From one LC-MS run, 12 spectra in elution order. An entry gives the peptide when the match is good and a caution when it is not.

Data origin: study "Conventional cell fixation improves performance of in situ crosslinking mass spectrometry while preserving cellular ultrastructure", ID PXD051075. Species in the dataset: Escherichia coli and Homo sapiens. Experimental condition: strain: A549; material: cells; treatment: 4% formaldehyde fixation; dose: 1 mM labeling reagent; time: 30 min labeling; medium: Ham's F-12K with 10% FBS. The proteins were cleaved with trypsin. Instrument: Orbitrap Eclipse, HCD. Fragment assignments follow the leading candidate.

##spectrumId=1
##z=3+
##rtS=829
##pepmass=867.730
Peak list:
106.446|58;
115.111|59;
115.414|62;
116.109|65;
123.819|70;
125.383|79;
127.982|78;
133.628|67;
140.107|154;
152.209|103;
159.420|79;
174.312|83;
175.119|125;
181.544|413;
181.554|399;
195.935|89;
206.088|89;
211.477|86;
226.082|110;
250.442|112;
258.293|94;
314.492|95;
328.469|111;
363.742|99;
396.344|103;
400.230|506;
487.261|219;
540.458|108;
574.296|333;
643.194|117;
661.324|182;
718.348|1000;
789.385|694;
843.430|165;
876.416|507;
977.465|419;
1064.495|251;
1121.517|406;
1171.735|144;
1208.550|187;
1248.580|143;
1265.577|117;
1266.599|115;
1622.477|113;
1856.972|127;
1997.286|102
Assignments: y1 +R = 175.119 | y4 +PGA = 400.230 | y5 +S = 487.261 | y6 +S = 574.296 | y7 +S = 661.324 | y8 +G = 718.348 | y9 +A = 789.385 | y10 +S = 876.416 | y11 +T = 977.465 | y12 +S = 1064.495 | y13 +G = 1121.517 | y14 +S = 1208.550 | y15 +G = 1265.577 | b8 = 843.430 | b13 = 1248.580
Best match: KNAK(+56.03)SSGNSSSSGSGSGSTSAGSSSPGAR isolated at M+1
P(correct): 70%
Other contenders: -

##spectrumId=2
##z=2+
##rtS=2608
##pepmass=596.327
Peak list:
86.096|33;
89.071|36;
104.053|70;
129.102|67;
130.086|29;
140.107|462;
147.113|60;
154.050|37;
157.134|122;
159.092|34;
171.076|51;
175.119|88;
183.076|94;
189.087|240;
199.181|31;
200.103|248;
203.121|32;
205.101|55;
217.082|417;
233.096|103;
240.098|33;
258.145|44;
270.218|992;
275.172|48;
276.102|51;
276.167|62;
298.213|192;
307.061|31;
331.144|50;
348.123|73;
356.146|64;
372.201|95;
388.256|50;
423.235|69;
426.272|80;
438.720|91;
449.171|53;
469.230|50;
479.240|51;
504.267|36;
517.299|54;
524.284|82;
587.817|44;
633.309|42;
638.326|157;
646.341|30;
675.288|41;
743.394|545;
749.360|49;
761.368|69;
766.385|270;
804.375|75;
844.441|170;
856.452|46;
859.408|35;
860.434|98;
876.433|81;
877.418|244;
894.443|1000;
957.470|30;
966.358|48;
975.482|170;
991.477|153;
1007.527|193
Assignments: y1 +R = 175.119 | y2 +T = 276.167 | y3 +F = 423.235 | y4 +T = 524.284 | y5 +N = 638.326 | y6 +Q = 766.385 | y7 +Q = 894.443 | y8 +I = 1007.527 | y8 2+ = 504.267 | b2 +K(+56.03)I = 298.213 | b3 +Q = 426.272 | y6-NH3 = 749.360 | y7-H2O = 876.433 | y7-NH3 = 877.418 | y7-H2O 2+ = 438.720 | a1 = 157.134 | a2 = 270.218 | prec-NH3 2+ = 587.817 | immonium L/I = 86.096
Best match: K(+56.03)IQQNTFTR
P(correct): 90%
Other contenders: -
Molecular formula: C52H86N16O16
Monoisotopic mass: 1190.6408 Da
Bonds covered: 8 of 8

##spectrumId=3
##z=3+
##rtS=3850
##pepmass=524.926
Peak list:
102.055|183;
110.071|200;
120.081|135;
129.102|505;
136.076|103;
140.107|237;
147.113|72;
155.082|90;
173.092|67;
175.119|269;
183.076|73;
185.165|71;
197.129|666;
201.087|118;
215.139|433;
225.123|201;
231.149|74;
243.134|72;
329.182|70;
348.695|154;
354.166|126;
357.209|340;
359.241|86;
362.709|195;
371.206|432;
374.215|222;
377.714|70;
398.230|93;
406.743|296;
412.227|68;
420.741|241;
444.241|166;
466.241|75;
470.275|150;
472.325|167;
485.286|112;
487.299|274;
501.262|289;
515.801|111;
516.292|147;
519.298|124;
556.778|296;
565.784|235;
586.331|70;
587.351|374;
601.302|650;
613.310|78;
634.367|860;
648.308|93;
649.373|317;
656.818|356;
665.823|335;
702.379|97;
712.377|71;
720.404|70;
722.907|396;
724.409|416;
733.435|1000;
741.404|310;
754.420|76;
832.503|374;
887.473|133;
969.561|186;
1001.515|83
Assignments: y1 +R = 175.119 | y2 +K(+56.03) = 359.241 | y3 +I = 472.325 | y4 +D = 587.351 | y5 +H = 724.409 | y5 2+ = 362.709 | y6 +Y = 887.473 | y6 2+ = 444.241 | y7 +N = 1001.515 | y7 2+ = 501.262 | y8 2+ +E = 565.784 | y9 2+ +A = 601.302 | y10 2+ +E = 665.823 | b2 +EL = 243.134 | y8-H2O 2+ = 556.778 | y10-H2O 2+ = 656.818 | b2-H2O = 225.123 | b3-H2O = 354.166 | a1 = 102.055 | a2 = 215.139 | immonium H = 110.071 | immonium Y = 136.076
Best match: ELEAENYHDIK(+56.03)R
P(correct): 90%
Other contenders: -
Molecular formula: C68H105N19O24
Monoisotopic mass: 1571.7580 Da
Bonds covered: 10 of 11

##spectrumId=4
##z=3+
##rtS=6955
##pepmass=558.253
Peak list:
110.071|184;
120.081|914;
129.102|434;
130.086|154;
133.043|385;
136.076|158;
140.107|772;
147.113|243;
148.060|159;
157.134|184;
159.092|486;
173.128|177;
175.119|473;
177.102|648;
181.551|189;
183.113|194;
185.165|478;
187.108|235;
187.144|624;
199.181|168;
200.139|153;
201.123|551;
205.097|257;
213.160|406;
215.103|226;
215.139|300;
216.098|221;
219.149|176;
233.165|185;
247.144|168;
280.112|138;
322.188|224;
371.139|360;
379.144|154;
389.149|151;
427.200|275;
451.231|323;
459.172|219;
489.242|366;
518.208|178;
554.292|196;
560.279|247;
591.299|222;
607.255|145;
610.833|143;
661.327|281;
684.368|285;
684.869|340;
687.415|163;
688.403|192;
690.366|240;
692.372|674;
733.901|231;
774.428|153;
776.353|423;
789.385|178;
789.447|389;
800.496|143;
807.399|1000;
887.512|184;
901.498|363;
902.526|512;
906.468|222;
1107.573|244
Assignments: y1 +R = 175.119 | y2 +F = 322.188 | y3 +E = 451.231 | y5 +GK(+56.03) = 692.372 | y6 +D = 807.399 | y7 +V = 906.468 | b3 +EVC(+57.02) = 389.149 | b5 +FA = 607.255 | y6-H2O = 789.385 | b3-H2O = 371.139 | b4-H2O = 518.208 | a2 = 201.123 | internal C(+57.02)FA = 379.144 | immonium F = 120.081 | immonium C(cam) = 133.043
Best match: EVC(+57.02)FAC(+57.02)VDGK(+56.03)EFR
P(correct): 90%
Other contenders: -
Molecular formula: C72H109N19O23S2
Monoisotopic mass: 1671.7385 Da
Bonds covered: 8 of 12

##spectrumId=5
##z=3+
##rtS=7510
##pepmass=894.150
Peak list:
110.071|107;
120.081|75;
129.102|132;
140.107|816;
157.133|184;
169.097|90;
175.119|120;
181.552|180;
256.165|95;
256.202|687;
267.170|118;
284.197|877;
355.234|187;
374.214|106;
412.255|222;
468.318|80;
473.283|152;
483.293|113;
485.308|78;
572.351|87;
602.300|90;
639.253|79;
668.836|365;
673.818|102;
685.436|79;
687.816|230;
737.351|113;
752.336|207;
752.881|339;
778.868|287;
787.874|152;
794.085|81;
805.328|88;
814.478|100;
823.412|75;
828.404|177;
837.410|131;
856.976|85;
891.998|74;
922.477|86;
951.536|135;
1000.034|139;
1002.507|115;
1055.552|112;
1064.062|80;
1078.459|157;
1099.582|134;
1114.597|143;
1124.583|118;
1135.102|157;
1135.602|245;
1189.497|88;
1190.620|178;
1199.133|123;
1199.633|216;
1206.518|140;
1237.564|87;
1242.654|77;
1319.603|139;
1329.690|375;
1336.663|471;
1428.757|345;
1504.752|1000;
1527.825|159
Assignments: y1 +R = 175.119 | y3 +QA = 374.214 | y4 +V = 473.283 | y5 +V = 572.351 | y6 +L = 685.436 | y7 +E = 814.478 | y8 +H = 951.536 | y9 +Y = 1114.597 | y10 +Q = 1242.654 | y11 +S = 1329.690 | y12 +V = 1428.757 | y13 +V = 1527.825 | y15 2+ +AK(+56.03) = 891.998 | y17 2+ +SE = 1000.034 | y18 2+ +Q = 1064.062 | y19 2+ +A = 1099.582 | y20 2+ +A = 1135.102 | y21 2+ +Q = 1199.133 | b2 +K(+56.03)V = 284.197 | b3 +Q = 412.255 | b4 +A = 483.293 | y18-NH3 2+ = 1055.552 | y21-NH3 2+ = 1190.620 | b2-NH3 = 267.170 | b10-H2O = 1135.602 | a1 = 157.133 | a2 = 256.202 | internal AK(+56.03) = 256.165 | internal AK(+56.03)V = 355.234 | immonium H = 110.071 | y21 2+ M+1 = 1199.633
Best match: K(+56.03)VQAAQSEAK(+56.03)VVSQYHELVVQAR
P(correct): 90%
Other contenders: -
Molecular formula: C118H194N34O37
Monoisotopic mass: 2679.4344 Da
Bonds covered: 18 of 22

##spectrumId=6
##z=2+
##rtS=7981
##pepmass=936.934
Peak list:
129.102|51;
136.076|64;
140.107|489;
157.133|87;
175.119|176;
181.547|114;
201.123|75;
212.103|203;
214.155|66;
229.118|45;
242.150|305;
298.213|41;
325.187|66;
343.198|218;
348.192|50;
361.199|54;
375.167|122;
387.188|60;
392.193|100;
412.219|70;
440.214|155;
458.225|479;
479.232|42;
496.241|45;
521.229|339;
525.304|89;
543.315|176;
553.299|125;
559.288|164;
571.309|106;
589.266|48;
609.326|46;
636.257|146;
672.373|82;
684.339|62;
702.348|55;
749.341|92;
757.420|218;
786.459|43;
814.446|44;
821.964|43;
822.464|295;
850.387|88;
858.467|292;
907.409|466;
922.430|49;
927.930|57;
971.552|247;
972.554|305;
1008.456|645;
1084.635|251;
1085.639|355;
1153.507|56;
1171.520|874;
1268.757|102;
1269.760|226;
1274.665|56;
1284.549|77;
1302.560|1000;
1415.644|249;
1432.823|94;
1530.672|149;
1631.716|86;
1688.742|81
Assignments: y1 +R = 175.119 | y2 +W = 361.199 | y3 +C(+57.02) = 521.229 | y4 +D = 636.257 | y5 +L = 749.341 | y6 +T = 850.387 | y7 +G = 907.409 | y8 +T = 1008.456 | y9 +Y = 1171.520 | y10 +M = 1302.560 | y11 +I = 1415.644 | y12 +D = 1530.672 | y13 +T = 1631.716 | y14 +G = 1688.742 | b2 +K(+56.03)G = 242.150 | b3 +T = 343.198 | b4 +D = 458.225 | b5 +I = 571.309 | b6 +M = 702.348 | y9-H2O = 1153.507 | y10-H2O = 1284.549 | b3-H2O = 325.187 | b4-H2O = 440.214 | b5-H2O = 553.299 | b6-H2O = 684.339 | a1 = 157.133 | a2 = 214.155 | a5 = 543.315 | prec-H2O 2+ = 927.930 | internal DI-CO = 201.123 | internal DI = 229.118 | internal GTDI = 387.188 | immonium Y = 136.076
Best match: K(+56.03)GTDIMYTGTLDC(+57.02)WR
P(correct): 85%
Other contenders: -
Molecular formula: C81H125N21O26S2
Monoisotopic mass: 1871.8546 Da
Bonds covered: 14 of 14

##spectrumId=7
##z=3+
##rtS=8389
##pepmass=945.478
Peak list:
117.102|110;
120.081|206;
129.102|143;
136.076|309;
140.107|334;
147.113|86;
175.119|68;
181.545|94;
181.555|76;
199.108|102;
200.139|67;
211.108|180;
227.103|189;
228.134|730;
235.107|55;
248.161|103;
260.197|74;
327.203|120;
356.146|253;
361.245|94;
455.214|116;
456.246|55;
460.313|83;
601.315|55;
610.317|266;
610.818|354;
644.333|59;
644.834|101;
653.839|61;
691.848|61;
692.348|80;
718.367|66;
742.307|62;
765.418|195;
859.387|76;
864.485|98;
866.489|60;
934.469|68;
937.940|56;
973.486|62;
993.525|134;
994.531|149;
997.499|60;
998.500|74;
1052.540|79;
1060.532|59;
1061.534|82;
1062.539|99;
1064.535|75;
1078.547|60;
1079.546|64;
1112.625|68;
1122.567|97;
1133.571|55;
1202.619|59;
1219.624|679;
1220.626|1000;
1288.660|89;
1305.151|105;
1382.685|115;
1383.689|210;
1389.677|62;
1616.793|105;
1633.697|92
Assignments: y1 +K = 147.113 | y2 +T = 248.161 | y3 +L = 361.245 | y4 +V = 460.313 | y7 +SSM = 765.418 | y8 +V = 864.485 | y9 +E = 993.525 | y10 +E = 1122.567 | y11 +P = 1219.624 | y11 2+ = 610.317 | y12 +Y = 1382.685 | y12 2+ = 691.848 | y14 +SF = 1616.793 | b2 +VQ = 228.134 | b3 +V = 327.203 | b4 +E = 456.246 | y1-H2O = 129.102 | b2-NH3 = 211.108 | b10-NH3 2+ = 601.315 | b11-H2O 2+ = 644.333 | a2 = 200.139 | internal PE-CO = 199.108 | internal PE = 227.103 | internal SF = 235.107 | internal PEE = 356.146 | internal PEEV = 455.214 | immonium F = 120.081 | immonium Y = 136.076 | y11 2+ M+1 = 610.818 | y12 2+ M+1 = 692.348 | y9 M+1 = 994.531 | y11 M+1 = 1220.626
Best match: VQVEYK(+56.03)GETKSFYPEEVSSMVLTK
P(correct): 55%
Other contenders: VQVEYKGETK(+56.03)SFYPEEVSSMVLTK (35%)
The doubt is over which residue is modified.

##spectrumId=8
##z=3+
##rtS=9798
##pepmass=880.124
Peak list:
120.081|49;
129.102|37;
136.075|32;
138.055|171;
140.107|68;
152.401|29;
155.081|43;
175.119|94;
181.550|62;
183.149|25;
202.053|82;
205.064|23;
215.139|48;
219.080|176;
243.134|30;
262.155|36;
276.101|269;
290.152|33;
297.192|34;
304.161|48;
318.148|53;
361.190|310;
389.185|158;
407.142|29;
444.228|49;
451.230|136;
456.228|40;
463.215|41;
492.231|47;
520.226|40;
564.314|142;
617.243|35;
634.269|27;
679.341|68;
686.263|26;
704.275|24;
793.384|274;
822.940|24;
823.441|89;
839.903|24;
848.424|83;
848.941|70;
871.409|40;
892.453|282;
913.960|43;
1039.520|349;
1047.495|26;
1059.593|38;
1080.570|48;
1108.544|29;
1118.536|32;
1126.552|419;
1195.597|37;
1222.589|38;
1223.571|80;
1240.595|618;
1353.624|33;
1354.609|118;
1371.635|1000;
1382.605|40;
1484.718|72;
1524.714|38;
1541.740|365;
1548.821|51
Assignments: b2 +EI = 243.134 | b20 2+ = 1080.570 | b14-NH3 = 1484.718 | b17-H2O 2+ = 913.960 | a2 = 215.139 | immonium F = 120.081
Best match: EIFGGNADKKNLVDPFVEVSFAGK(+56.03) isolated at M+1
P(correct): 30%
Other contenders: -

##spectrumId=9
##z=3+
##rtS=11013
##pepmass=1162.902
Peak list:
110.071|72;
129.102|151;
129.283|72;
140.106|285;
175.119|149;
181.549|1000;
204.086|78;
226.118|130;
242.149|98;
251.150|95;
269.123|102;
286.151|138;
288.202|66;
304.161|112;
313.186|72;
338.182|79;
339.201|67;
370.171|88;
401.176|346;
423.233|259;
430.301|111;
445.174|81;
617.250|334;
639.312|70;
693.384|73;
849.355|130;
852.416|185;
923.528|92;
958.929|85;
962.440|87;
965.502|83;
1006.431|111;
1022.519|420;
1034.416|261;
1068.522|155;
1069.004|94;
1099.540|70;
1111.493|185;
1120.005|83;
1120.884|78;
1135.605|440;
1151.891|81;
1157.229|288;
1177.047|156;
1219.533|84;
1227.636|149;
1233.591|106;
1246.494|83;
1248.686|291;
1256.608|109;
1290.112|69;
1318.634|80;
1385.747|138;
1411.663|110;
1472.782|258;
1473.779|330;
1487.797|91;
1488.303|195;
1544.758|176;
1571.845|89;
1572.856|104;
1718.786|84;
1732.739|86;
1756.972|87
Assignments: y1 +R = 175.119 | y3 +FT = 423.233 | y5 +TD = 639.312 | y7 +NV = 852.416 | y8 +I = 965.502 | y9 +G = 1022.519 | y10 +L = 1135.605 | y11 +L = 1248.686 | y12 +H = 1385.747 | y12 2+ = 693.384 | y13 +S = 1472.782 | y14 +V = 1571.845 | y15 +K(+57.02) = 1756.972 | y22 2+ = 1227.636 | b2 +ER = 286.151 | b20 2+ = 1120.005 | b2-NH3 = 269.123 | b20-NH3 2+ = 1111.493 | prec-NH3 3+ = 1157.229 | internal SHL = 338.182 | immonium H = 110.071 | y13 M+1 = 1473.779 | y14 M+1 = 1572.856
Best match: ERNTDQASMPDNTAAQK(+57.02)VSHLLGINVTDFTR
P(correct): 35%
Other contenders: -

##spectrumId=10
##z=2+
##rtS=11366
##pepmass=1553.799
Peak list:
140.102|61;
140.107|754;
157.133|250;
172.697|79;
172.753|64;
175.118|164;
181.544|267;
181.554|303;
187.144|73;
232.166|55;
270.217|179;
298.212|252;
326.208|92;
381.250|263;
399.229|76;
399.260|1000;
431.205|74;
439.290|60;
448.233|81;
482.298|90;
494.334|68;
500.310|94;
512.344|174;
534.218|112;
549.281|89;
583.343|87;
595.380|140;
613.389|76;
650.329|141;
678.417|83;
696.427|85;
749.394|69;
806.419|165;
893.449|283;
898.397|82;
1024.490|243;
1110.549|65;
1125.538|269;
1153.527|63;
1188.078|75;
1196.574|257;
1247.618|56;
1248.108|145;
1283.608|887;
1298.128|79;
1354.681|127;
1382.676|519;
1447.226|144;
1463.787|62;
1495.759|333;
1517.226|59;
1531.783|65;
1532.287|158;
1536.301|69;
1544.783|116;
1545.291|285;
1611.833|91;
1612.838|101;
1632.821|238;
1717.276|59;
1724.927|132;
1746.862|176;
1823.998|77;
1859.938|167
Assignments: y1 +R = 175.118 | y3 +C(+57.02)L = 448.233 | y4 +T = 549.281 | y5 +T = 650.329 | y6 +V = 749.394 | y7 +G = 806.419 | y8 +S = 893.449 | y9 +M = 1024.490 | y10 +T = 1125.538 | y11 +A = 1196.574 | y12 +S = 1283.608 | y13 +V = 1382.676 | y14 +L = 1495.759 | y15 +H = 1632.821 | y16 +N = 1746.862 | y17 +L = 1859.938 | y24 2+ = 1298.128 | y25 2+ +L = 1354.681 | b3 +TLK(+56.03) = 399.260 | b4 +L = 512.344 | b5 +T = 613.389 | b14 = 1611.833 | b15 +L = 1724.927 | b16 +V = 1823.998 | y3-NH3 = 431.205 | y22-H2O 2+ = 1188.078 | b3-H2O = 381.250 | b4-H2O = 494.334 | b5-H2O = 595.380 | b6-H2O = 696.427 | a2 = 187.144 | prec-H2O 2+ = 1544.783 | prec-NH3 2+ = 1545.291 | internal LK(+56.03)-CO = 270.217 | internal LK(+56.03) = 298.212 | internal K(+56.03)LTT = 500.310 | internal PTYGD = 534.218 | b14 M+1 = 1612.838
Best match: TLK(+56.03)LTTPTYGDLNHLVSATMSGVTTC(+57.02)LR
P(correct): 90%
Other contenders: -
Molecular formula: C134H224N36O44S2
Monoisotopic mass: 3105.5839 Da
Bonds covered: 19 of 27

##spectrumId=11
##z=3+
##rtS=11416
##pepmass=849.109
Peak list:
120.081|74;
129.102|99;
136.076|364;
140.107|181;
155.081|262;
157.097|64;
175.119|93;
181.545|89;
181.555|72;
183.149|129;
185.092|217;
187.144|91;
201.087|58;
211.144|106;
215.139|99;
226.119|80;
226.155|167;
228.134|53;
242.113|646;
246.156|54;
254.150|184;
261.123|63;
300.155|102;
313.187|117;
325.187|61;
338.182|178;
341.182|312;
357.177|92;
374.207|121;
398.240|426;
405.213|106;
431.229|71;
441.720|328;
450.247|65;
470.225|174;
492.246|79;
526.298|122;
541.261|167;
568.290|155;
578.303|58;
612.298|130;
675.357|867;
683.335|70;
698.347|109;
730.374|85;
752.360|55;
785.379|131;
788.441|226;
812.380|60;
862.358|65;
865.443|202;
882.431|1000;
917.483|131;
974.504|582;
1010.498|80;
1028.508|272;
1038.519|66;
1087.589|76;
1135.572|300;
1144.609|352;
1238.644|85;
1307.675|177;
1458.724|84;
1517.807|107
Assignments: y1 +R = 175.119 | y2 +A = 246.156 | y4 +GF = 450.247 | y5 +Q = 578.303 | y6 +P = 675.357 | y6 2+ = 338.182 | y7 +L = 788.441 | y8 +E = 917.483 | y9 +G = 974.504 | y10 +L = 1087.589 | y11 +G = 1144.609 | y12 +Y = 1307.675 | y14 +PL = 1517.807 | b3 +YGK(+56.03) = 405.213 | b4 +S = 492.246 | b6 +PY = 752.360 | b7 +L = 865.443 | b8 +Y = 1028.508 | b10 +PL = 1238.644 | b12 +YG = 1458.724 | b8-H2O = 1010.498 | internal GLG = 228.134 | internal LGE = 300.155 | internal GLGE = 357.177 | internal PYL = 374.207 | internal PLYG = 431.229 | immonium F = 120.081 | immonium Y = 136.076
Best match: YGK(+56.03)SPYLYPLYGLGELPQGFAR
P(correct): 85%
Other contenders: -
Molecular formula: C123H177N27O32
Monoisotopic mass: 2544.3053 Da
Bonds covered: 16 of 21

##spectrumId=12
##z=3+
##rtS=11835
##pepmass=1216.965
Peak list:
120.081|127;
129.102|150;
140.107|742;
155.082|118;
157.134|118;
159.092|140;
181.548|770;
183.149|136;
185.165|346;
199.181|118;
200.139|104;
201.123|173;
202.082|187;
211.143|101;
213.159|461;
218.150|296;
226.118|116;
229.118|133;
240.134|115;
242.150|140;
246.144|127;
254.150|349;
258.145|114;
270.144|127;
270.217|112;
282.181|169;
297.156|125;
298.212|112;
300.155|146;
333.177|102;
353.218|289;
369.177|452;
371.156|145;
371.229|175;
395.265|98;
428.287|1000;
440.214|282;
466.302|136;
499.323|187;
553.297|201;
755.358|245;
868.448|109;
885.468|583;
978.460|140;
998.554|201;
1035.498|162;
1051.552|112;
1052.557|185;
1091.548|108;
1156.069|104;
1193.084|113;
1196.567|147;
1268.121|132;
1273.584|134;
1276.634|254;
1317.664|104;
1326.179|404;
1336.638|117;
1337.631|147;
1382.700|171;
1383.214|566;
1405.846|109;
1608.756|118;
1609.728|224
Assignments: y2 +NI = 246.144 | y3 +S = 333.177 | y9 = 885.468 | y10 +L = 998.554 | b10 = 1196.567 | b19 2+ = 978.460 | b21 2+ +LL = 1091.548 | b22 2+ +E = 1156.069 | b24 2+ +GK(+56.03) = 1276.634 | b25 2+ +V = 1326.179 | b26 2+ +L = 1382.700 | y2-NH3 = 229.118 | y9-NH3 = 868.448 | b16-H2O = 1608.756 | b16-NH3 = 1609.728 | b24-NH3 2+ = 1268.121 | b25-NH3 2+ = 1317.664 | internal PGV = 254.150 | internal LEG = 300.155 | internal PGVD = 369.177 | internal PGVDA = 440.214 | internal PGVDAL = 553.297 | immonium W = 159.092
Best match: WNTEDKVSHVSTGGGASLELLEGK(+56.03)VLPGVDALSNI
P(correct): 40%
Other contenders: -